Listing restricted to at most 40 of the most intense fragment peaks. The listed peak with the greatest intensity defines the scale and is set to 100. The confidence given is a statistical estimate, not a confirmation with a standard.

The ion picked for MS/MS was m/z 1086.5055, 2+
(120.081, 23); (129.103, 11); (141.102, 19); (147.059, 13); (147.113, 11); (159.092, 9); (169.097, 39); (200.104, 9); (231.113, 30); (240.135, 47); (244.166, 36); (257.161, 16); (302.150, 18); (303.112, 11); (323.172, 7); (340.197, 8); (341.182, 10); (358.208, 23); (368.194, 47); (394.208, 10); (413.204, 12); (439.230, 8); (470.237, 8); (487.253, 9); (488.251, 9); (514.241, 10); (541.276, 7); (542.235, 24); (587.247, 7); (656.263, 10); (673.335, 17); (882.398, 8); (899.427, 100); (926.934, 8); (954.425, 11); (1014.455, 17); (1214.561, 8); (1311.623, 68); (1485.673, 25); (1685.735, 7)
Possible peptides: {"FTAPAAQC[+71.0371]PSIDPEWENPK": "90%"}
Modifications: propionamide on C8
Elemental formula: C97H142N24O31S
Calculated mass: 2170.9994 Da
Bonds covered: 12 of 18
Observed mass: 2170.996 Da
Stretches of unproven order: F1-A3, P4-A5, A6-Q7, S10-I11, P13-E14
Fragment matches:
| m/z | ion |
|---|---|
| 899.427 | y7 |
| 1311.623 | y11 |
| 368.194 | internal PAAQ |
| 240.135 | internal APA |
| 169.097 | internal AP |
| 244.166 | y2 |
| 231.113 | b2-H2O |
| 1485.673 | y12 |
| 120.081 | immonium F |
| 358.208 | y3 |
| 141.102 | internal AP-CO |
| 302.150 | b3-H2O |
| 1014.455 | y8 |
| 673.335 | y5 |
| 413.204 | internal PSID |
| 129.103 | y1-H2O |
| 147.113 | y1 |
| 303.112 | internal QC[+71.0371] |
| 341.182 | y3-NH3 |
| 488.251 | b5 |
| 159.092 | immonium W |
| 200.104 | internal AQ |
| 487.253 | y4 |
| 926.934 | y16^2 |
| 340.197 | y3-H2O |
| 470.237 | b5-H2O |
| 1214.561 | y10 |
| 882.398 | y7-NH3 |
| 541.276 | b6-H2O |

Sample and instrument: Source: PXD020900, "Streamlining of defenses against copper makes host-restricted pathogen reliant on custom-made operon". The sample was prepared from Bordetella bronchiseptica. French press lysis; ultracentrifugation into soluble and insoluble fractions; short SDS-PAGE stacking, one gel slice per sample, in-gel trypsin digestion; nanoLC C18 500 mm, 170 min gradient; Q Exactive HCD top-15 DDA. Sample details: material: cells; medium: Stainer-Scholte medium. Enzyme used for proteolysis: trypsin. Tandem mass spectra were obtained on Q Exactive.